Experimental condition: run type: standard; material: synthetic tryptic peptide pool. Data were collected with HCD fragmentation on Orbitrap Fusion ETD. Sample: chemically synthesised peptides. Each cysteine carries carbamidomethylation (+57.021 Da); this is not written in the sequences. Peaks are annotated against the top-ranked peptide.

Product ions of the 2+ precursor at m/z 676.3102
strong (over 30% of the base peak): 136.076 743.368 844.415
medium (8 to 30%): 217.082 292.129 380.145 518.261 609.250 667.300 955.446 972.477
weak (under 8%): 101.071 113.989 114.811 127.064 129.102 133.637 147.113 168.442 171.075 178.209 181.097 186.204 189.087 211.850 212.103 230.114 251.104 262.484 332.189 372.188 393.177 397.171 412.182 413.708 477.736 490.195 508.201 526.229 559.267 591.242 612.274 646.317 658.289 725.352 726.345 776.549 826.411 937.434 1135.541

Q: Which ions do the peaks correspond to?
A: immonium Q = 101.071; y1-H2O = 129.102; immonium Y = 136.076; y1 = 147.113; a2 = 189.087; int QT-H2O = 212.103; b2 = 217.082; int QT = 230.114; int YQ = 292.129; y3 = 332.189; y7²⁺ = 372.188; b3 = 380.145; int YQT = 393.177; int PQGE = 412.182; y8-H2O²⁺ = 413.708; y9-H2O²⁺ = 477.736; b4-H2O = 490.195; b4 = 508.201; y5 = 518.261; int PQGEN = 526.229; y10-H2O²⁺ = 559.267; b5-H2O = 591.242; b5 = 609.250; y6 = 646.317; prec-H2O²⁺ = 667.300; y7-H2O = 725.352; y7-NH3 = 726.345; y7 = 743.368; y8-H2O = 826.411; y8 = 844.415; y9-NH3 = 955.446; y9 = 972.477; y10 = 1135.541

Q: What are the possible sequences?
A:
- TDYQTPQGENAK	99%